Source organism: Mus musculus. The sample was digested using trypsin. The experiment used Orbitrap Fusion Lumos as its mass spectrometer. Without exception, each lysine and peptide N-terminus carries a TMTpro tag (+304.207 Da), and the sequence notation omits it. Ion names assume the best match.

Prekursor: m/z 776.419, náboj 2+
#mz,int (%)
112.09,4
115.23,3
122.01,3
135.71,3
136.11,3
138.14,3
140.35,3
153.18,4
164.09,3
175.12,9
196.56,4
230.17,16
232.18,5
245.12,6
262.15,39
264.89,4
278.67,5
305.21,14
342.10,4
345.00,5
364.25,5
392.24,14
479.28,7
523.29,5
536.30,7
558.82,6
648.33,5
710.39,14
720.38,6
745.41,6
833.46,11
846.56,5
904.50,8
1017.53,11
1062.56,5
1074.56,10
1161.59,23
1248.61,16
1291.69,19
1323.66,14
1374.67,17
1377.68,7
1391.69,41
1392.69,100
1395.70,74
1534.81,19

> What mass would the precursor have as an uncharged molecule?
1550.823 Da, found by subtracting 1.00728 from the m/z and multiplying the difference by 2.

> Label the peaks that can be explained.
{"y1": 175.12, "y2": 262.15, "y6": 648.33, "b1": 392.24, "b2": 479.28, "b3": 536.30, "b5": 720.38, "b6": 833.46, "b7": 904.50, "b9": 1062.56, "y2-NH3": 245.12, "a1": 364.25, "imm R-NH3": 112.09, "intact tag": 305.21}

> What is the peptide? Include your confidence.
SSGPSLAGTVESR (almost certain)

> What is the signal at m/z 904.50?
Peak at m/z 904.50, assigned b7: the first 7 residues (SSGPSLA), charge 1+.

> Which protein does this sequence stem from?
Striated muscle-specific serine/threonine-protein kinase (Speg, Q62407), residues 364 to 376.

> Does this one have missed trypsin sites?
No missed cleavages.

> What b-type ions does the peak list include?
b1, b2, b3, b5, b6, b7 and b9.